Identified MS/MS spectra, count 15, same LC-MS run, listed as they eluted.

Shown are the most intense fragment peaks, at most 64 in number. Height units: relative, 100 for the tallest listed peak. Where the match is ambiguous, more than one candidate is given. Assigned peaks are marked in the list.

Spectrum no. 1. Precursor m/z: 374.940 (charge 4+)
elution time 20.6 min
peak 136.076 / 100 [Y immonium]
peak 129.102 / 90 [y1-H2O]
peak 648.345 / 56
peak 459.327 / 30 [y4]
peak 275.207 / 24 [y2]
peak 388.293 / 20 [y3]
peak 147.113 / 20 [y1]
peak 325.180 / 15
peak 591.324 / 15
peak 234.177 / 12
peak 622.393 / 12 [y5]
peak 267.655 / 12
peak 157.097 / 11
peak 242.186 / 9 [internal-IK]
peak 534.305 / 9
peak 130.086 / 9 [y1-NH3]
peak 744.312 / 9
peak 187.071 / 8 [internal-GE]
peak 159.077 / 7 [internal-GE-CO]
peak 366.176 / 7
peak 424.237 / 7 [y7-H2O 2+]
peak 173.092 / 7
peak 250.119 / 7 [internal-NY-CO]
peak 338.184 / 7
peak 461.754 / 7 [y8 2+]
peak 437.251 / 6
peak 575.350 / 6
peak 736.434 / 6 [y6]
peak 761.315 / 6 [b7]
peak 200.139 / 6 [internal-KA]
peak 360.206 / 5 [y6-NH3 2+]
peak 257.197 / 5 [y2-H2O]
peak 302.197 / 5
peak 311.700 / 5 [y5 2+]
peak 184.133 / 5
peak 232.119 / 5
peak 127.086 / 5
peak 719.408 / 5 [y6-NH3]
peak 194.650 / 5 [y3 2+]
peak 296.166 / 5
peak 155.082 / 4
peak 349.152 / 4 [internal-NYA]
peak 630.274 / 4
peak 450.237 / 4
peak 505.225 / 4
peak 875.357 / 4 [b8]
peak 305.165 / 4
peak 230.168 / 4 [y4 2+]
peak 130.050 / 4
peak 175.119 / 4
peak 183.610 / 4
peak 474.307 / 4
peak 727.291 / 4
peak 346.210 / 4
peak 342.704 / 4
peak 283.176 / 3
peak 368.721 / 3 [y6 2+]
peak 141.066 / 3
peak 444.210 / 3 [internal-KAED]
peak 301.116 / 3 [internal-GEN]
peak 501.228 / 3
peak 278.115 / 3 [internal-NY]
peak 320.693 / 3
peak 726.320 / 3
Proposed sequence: MKAEDGENYAIKK
Estimated probability: 0.99
Probably co-isolated: VGGPVYR/2 at m/z 374.21, with b2 157.097, y1 175.119, y2 338.184, y3 437.251, y4 534.305, y5 591.324, y6 648.345

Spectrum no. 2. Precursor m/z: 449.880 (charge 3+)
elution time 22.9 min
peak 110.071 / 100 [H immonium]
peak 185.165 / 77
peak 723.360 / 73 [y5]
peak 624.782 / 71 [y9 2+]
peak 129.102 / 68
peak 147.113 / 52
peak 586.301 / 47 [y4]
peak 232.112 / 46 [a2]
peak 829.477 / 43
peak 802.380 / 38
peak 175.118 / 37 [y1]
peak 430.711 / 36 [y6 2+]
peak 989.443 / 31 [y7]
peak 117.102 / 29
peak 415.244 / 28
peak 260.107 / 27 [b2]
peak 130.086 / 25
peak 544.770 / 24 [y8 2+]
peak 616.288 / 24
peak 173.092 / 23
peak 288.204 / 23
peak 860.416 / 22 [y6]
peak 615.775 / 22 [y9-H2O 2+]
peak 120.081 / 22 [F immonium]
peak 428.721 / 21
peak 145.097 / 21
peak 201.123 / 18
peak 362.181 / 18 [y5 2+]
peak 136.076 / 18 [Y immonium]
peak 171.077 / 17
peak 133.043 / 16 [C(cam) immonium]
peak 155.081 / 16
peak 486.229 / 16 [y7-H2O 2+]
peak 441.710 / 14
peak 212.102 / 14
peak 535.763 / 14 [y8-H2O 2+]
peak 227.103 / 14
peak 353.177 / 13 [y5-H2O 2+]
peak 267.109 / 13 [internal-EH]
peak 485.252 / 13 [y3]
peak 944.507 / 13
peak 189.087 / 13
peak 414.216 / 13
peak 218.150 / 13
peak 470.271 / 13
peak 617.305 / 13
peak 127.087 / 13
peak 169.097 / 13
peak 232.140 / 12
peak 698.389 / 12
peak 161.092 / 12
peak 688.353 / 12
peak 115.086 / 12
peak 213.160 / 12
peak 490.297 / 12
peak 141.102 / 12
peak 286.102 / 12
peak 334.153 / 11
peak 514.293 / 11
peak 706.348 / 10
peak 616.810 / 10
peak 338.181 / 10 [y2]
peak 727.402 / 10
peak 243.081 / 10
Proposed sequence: VC[+57.0215]VEHHTFYR
Estimated probability: 0.99

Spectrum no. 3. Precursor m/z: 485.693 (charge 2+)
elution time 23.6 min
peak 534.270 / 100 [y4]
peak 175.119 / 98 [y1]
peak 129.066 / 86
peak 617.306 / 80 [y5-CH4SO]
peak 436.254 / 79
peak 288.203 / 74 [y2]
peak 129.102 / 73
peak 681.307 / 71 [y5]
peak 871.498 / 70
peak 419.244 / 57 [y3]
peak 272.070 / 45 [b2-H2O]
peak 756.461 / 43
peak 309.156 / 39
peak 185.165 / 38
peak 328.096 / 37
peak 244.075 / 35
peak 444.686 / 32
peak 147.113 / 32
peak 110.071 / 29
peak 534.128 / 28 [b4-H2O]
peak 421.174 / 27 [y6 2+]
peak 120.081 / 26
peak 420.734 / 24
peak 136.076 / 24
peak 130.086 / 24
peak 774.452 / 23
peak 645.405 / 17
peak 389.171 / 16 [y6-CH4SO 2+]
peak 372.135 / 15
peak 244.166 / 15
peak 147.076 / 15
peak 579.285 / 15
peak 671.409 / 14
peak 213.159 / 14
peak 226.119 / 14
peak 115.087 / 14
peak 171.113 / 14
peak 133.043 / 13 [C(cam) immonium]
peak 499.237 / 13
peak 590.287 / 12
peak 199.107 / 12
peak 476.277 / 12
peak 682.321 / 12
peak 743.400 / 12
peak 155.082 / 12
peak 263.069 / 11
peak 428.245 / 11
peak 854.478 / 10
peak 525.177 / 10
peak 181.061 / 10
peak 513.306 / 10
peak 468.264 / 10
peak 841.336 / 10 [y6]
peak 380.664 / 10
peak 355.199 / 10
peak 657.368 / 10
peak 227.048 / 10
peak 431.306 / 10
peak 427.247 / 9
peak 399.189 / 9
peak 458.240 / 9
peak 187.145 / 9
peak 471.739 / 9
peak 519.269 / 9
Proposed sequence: EC[+57.0215]M[+15.9949]DMLR
Estimated probability: 0.99

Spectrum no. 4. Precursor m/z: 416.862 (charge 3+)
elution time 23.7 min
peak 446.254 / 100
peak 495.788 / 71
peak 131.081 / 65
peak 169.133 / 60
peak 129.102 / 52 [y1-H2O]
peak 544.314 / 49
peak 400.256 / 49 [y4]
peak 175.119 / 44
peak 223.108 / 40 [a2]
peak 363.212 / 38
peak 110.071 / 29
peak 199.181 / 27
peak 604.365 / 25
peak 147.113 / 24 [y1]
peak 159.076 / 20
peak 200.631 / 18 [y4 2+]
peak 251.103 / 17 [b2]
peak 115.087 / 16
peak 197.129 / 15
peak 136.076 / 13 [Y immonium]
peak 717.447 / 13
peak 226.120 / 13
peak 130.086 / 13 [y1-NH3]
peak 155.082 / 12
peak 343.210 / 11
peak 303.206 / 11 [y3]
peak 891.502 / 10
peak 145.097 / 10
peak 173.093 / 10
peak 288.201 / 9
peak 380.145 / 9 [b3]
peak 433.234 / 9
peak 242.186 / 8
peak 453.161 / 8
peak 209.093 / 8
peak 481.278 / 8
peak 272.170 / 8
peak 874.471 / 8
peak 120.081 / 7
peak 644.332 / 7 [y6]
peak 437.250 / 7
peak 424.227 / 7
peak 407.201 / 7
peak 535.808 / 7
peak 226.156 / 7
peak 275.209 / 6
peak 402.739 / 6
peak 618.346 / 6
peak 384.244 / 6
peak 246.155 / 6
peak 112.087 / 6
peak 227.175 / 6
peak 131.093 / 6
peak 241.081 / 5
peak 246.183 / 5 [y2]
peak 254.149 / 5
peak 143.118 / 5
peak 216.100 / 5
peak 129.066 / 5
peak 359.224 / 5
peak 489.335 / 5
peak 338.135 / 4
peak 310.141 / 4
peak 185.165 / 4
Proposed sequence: SYEPQEDPGVK
Estimated probability: 0.99

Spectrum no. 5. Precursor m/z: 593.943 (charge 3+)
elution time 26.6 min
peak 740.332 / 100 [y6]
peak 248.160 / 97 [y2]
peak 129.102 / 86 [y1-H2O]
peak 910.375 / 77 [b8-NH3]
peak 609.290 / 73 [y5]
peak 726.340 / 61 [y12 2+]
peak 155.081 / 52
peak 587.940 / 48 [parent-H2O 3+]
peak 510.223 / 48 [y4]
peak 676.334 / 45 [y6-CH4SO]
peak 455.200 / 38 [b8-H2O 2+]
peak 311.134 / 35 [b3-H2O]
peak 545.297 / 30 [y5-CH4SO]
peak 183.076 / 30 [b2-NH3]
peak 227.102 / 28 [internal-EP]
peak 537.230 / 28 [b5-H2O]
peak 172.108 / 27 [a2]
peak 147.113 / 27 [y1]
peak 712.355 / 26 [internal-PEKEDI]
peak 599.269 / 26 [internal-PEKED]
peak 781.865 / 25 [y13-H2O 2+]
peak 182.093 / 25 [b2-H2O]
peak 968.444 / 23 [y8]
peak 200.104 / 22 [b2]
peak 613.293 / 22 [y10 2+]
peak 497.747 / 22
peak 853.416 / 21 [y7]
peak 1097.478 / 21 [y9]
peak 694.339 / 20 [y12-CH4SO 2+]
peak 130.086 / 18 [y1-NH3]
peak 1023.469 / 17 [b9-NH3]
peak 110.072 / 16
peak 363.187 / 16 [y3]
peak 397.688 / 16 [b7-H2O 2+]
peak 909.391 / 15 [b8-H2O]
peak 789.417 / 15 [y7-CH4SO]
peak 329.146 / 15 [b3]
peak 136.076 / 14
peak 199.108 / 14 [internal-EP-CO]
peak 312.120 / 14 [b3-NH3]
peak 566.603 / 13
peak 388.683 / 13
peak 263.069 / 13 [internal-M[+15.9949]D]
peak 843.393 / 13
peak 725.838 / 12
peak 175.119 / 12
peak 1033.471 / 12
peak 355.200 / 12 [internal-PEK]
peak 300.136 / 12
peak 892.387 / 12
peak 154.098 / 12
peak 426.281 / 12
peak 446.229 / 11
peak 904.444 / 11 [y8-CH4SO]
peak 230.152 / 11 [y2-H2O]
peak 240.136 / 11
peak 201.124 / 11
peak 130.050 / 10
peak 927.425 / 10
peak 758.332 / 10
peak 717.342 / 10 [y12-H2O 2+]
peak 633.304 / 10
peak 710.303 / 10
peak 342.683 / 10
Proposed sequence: QAEPEKEDIMVM[+15.9949]DTK
Estimated probability: 0.99

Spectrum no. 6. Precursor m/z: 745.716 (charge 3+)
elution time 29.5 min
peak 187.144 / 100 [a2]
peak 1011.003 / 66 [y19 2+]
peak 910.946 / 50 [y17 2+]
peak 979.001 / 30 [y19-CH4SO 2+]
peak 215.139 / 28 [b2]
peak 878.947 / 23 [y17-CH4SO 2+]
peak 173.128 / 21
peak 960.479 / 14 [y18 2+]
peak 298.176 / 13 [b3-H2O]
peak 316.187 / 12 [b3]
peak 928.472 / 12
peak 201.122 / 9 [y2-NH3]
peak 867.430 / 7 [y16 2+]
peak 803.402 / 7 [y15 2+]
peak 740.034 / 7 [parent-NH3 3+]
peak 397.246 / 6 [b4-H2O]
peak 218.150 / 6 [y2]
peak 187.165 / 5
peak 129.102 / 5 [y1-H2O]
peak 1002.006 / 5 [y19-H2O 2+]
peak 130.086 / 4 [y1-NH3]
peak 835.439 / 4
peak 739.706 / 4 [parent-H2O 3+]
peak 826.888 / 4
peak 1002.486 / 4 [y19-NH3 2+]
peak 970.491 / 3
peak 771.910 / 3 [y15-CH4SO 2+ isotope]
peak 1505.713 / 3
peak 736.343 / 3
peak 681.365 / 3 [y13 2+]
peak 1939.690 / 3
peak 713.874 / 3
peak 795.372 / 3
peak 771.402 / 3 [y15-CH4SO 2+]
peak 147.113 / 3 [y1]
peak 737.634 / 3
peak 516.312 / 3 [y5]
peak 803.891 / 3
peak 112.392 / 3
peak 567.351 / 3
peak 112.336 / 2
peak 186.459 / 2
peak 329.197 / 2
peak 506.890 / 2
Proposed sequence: TITVSQDEGVRPSTTM[+15.9949]QGLAK
Estimated probability: 0.90

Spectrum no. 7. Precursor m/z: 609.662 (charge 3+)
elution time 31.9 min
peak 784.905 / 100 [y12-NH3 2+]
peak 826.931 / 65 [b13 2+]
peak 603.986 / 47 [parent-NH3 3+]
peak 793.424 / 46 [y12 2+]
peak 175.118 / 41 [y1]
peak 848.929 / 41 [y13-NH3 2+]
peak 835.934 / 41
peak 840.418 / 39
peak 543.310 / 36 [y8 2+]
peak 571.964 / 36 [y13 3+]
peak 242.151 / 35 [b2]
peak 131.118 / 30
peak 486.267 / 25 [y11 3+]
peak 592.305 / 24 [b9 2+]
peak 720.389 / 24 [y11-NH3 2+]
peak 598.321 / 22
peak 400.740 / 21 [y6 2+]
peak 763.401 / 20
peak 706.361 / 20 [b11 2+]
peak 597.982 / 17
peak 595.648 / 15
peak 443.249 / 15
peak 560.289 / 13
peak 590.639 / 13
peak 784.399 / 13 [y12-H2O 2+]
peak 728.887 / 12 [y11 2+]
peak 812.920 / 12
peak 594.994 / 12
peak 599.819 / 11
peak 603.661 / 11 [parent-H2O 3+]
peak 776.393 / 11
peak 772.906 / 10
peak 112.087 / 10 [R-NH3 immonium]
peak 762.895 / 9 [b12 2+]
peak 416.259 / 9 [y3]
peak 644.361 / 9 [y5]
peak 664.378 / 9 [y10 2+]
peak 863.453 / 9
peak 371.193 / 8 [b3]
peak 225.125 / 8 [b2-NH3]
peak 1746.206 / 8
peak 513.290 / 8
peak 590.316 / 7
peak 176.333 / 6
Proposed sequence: LQEELERERVELQR
Estimated probability: 0.99

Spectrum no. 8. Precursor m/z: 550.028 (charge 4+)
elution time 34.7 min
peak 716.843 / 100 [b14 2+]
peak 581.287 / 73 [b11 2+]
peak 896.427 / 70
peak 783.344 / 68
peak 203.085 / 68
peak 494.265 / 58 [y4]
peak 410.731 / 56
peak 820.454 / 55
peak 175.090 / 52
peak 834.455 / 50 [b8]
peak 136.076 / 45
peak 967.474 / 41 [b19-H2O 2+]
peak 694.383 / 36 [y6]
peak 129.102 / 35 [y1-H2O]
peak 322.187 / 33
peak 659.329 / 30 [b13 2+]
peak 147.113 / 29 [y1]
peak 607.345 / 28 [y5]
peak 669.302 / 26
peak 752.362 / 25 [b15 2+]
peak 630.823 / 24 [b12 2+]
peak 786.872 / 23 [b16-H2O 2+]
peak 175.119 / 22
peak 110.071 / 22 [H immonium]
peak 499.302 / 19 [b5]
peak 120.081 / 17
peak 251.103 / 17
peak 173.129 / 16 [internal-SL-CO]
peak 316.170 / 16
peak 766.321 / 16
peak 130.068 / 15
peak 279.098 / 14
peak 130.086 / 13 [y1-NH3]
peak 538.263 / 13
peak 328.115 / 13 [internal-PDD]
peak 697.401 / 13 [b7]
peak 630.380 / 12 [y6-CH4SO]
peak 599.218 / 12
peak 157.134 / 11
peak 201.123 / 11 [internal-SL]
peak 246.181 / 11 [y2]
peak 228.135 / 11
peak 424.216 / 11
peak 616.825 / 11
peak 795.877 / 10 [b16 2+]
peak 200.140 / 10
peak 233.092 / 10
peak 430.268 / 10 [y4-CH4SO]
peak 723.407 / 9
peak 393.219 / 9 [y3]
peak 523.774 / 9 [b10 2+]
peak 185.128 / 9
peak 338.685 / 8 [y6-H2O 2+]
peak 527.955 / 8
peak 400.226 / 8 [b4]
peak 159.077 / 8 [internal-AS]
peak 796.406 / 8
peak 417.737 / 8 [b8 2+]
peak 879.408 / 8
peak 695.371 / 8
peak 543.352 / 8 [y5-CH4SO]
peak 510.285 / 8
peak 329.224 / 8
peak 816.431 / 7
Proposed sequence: GRVSVPTHPDDVGDASLTM[+15.9949]VK
Estimated probability: 0.99
Probably co-isolated: MALNMNNYK/2 at m/z 549.75, with b2 203.085, b3 316.170, y4 538.263, y5 669.302, y6 783.344, y7 896.427

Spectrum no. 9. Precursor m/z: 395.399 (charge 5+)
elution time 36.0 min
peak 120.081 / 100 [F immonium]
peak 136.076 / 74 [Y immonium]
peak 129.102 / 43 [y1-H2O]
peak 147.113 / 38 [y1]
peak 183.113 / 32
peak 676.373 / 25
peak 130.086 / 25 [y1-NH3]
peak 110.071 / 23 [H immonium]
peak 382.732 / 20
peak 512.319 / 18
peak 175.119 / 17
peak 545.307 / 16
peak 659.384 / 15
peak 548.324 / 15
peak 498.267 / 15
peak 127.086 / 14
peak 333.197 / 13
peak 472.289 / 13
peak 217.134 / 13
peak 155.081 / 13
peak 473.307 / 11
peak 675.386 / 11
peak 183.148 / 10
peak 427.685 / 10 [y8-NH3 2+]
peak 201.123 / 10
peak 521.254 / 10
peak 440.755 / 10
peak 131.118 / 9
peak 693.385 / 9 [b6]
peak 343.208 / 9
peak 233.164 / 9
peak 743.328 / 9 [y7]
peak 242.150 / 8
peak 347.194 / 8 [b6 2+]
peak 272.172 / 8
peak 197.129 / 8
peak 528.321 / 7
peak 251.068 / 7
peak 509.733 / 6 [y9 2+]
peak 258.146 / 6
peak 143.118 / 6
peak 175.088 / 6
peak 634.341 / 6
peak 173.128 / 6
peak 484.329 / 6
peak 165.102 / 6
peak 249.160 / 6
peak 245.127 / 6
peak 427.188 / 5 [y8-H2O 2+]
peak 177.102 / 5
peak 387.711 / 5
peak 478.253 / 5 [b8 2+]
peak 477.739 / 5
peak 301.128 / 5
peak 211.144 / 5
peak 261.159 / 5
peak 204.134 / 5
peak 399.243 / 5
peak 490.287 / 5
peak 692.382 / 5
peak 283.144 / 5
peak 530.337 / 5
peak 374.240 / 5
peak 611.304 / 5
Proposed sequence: KRGFGFVYFQSHDAADK
Estimated probability: 0.90

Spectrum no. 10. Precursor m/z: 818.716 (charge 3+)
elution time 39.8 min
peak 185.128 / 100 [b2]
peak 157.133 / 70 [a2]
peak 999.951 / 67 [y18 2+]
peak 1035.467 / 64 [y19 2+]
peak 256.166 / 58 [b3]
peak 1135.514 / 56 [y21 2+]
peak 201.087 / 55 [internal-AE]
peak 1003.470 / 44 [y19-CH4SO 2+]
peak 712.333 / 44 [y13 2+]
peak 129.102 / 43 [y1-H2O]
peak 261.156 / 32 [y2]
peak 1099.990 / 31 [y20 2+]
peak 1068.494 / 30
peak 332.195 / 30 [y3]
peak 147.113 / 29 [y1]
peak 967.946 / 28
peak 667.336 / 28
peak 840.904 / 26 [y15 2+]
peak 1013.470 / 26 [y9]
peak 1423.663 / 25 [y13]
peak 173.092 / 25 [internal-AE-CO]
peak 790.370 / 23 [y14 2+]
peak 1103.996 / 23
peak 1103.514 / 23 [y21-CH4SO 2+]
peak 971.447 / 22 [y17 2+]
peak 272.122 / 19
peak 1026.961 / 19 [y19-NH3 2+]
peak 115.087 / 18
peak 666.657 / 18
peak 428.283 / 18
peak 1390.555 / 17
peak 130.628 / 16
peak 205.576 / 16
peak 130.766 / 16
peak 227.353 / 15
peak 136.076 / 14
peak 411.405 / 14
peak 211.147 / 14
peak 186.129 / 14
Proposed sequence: LAAEAGNM[+15.9949]TRPPTDASFNFDANK
Estimated probability: 0.99

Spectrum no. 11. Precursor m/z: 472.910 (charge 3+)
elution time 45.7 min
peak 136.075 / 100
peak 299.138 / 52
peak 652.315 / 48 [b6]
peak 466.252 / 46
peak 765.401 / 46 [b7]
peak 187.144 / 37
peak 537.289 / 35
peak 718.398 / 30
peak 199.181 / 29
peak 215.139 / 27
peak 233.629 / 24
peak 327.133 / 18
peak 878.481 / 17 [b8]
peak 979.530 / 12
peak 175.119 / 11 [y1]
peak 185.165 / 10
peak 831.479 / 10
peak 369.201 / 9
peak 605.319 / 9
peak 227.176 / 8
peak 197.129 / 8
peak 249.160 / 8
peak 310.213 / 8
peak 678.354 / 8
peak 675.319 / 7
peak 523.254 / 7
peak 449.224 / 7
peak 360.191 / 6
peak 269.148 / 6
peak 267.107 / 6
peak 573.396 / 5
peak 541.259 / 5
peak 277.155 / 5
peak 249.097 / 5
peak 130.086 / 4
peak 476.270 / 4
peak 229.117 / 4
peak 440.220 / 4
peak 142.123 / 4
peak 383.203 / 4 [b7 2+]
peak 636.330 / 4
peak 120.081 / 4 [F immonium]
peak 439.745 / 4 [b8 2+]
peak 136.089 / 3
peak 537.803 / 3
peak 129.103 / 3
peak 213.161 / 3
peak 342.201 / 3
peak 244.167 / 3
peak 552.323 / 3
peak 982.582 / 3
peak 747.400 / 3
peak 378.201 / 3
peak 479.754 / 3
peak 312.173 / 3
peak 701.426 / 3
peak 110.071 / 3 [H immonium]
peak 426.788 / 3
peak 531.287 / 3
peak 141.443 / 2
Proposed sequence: HNKANSILFC[+57.0215]GR
Estimated probability: 0.90
Probably co-isolated: YYITIIDAPGHR/3 at m/z 473.59, with b2 327.133, y3 369.201, b3 440.220, y4 466.252, y5 537.289, y9 979.530

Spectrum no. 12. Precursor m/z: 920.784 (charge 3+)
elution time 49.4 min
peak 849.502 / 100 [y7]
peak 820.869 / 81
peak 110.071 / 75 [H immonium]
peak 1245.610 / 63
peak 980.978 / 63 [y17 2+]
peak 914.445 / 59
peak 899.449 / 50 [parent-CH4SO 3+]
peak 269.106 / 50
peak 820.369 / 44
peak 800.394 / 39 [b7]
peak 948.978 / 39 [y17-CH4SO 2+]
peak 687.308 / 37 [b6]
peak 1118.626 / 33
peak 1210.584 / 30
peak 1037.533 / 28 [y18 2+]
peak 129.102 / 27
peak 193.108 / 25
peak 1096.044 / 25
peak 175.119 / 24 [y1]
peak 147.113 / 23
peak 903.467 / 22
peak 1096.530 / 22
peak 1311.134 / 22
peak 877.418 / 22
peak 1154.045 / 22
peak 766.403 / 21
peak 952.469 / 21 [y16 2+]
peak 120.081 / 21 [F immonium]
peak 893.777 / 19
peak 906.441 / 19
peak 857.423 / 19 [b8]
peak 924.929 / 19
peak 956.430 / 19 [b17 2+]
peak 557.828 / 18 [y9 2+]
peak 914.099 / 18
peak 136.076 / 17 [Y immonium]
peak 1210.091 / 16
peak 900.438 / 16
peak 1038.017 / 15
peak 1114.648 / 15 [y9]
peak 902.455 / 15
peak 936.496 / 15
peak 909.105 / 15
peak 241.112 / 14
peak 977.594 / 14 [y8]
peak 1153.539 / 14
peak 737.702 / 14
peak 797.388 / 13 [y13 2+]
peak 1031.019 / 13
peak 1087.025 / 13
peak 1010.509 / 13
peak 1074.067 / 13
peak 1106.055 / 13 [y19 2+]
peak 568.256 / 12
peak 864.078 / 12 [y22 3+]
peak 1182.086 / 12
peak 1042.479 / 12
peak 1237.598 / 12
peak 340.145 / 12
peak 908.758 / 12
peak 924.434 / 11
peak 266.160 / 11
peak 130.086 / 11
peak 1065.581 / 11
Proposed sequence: VATYDHIGPNVC[+57.0215]M[+15.9949]GDHKPVFLAFR
Estimated probability: 0.90

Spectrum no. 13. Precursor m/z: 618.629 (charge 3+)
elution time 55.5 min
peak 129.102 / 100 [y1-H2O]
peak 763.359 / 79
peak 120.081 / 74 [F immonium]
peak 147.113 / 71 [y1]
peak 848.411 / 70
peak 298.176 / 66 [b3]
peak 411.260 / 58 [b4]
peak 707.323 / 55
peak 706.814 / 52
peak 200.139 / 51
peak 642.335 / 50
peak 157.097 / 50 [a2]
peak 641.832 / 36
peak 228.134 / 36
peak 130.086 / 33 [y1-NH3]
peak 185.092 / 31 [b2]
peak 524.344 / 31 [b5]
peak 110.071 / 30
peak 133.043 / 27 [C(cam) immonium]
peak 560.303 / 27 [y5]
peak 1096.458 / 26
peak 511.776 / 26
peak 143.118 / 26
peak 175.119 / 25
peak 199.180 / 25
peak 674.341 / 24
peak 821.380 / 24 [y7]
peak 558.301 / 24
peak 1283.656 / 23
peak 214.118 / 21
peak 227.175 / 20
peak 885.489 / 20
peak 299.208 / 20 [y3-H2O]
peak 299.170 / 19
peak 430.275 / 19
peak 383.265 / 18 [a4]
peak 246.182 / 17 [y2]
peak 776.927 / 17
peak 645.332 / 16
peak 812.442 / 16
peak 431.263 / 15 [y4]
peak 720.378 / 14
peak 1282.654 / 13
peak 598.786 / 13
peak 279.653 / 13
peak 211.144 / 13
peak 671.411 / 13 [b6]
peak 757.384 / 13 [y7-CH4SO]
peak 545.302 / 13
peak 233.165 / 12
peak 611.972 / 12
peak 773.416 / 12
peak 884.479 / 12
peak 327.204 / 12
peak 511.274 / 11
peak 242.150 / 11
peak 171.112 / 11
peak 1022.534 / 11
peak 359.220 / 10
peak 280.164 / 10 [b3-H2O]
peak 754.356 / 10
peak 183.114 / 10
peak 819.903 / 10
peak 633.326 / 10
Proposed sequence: SPLIIFSDC[+57.0215]NM[+15.9949]ENAVK
Estimated probability: 0.99

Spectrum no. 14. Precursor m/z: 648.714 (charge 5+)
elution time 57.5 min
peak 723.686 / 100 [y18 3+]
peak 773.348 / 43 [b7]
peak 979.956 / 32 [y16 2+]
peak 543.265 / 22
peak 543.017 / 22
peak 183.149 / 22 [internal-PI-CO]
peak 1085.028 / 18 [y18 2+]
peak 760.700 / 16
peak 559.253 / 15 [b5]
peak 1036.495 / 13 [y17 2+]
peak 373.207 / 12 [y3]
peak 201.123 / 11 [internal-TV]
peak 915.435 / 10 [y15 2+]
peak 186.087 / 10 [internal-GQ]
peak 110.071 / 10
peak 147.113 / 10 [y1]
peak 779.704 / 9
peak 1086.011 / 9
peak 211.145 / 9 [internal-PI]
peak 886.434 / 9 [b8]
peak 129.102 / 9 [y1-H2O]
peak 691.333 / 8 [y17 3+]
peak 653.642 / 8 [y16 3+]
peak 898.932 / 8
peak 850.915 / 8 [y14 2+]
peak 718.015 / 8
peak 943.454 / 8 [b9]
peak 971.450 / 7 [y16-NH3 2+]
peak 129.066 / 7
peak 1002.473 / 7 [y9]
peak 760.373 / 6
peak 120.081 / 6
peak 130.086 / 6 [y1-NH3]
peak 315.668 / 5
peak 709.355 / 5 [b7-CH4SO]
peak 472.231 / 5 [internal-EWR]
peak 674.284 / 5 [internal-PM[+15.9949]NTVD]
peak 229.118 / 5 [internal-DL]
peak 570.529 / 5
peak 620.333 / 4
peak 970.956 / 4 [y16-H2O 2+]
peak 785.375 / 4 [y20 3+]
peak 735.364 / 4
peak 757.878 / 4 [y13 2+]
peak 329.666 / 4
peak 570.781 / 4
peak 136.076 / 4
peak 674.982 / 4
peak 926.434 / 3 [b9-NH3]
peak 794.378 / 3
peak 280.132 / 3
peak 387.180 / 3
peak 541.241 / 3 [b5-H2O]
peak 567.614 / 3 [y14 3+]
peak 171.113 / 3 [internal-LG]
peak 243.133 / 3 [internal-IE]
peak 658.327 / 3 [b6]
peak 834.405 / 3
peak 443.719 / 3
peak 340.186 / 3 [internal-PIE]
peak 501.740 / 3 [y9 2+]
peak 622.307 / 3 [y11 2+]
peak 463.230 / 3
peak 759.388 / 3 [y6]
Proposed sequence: VPM[+15.9949]NTVDLGQPIEEWRDLQGGEKEEPEK
Estimated probability: 0.95
Also possible: PVM[+15.9949]NTVDLGQPIEEWRDLQGGEKEEPEK 0.05
Two adjacent residues could be the other way round.

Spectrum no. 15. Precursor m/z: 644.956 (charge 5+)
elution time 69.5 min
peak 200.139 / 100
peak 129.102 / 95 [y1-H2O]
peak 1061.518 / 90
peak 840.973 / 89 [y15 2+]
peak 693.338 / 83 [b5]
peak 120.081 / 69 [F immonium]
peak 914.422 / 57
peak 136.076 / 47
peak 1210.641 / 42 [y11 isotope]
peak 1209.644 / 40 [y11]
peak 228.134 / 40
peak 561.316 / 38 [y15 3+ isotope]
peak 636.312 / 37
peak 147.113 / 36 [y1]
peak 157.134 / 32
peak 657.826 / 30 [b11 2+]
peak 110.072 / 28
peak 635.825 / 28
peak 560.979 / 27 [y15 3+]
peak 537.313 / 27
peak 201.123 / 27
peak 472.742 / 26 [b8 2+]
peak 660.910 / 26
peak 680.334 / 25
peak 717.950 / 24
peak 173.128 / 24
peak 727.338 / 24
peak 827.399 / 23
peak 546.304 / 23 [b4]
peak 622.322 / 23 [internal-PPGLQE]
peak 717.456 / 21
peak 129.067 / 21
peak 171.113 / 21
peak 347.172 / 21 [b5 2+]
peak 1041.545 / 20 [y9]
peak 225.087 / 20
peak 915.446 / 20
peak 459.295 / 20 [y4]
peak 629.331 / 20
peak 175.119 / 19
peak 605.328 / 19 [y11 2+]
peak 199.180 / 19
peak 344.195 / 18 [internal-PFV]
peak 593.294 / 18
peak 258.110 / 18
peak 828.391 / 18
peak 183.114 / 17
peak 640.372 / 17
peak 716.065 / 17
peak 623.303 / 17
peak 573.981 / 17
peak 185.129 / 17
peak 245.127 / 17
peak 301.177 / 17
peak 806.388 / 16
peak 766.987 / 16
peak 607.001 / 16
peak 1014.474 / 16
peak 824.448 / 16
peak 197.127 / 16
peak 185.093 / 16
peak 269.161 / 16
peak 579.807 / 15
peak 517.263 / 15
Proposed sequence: LREFM[+15.9949]PPGLQELIPFVKPAPIDQEPSKK
Estimated probability: 0.90

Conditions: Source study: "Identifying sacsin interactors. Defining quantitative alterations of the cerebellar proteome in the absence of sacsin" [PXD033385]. The study's record names Homo sapiens and Mus musculus. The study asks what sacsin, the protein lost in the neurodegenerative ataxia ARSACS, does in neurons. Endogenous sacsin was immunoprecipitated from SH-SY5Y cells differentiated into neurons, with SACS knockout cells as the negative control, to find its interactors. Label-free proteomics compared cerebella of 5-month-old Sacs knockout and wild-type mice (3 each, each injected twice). Recorded for this sample: strain: C57BL/6; material: cerebellum; genotype: Sacs knockout; extract: whole tissue lysate (8 M urea); method: Orbitrap Exploris 480. enzyme=trypsin. MS/MS fragmentation: HCD.